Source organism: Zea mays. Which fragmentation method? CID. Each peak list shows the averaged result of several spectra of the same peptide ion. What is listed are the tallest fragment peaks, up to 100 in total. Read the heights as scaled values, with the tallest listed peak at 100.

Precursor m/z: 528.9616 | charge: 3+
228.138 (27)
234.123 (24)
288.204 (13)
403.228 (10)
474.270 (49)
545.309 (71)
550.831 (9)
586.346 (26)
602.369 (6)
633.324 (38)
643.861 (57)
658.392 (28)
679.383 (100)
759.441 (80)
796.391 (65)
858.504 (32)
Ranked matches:
- GAVADAGGKVTLAAVER, probability 0.99
Mods: none
Theoretical neutral mass: 1583.8631 Da
Stretches of unproven order: G1-V3, G7-K9, V15-R17
Annotation:
- 403.228: y3
- 474.270: y4
- 545.309: y5
- 658.392: y6
- 759.441: y7
- 858.504: y8
- 550.831: y11++
- 586.346: y12++
- 643.861: y13++
- 679.383: y14++
- 228.138: b3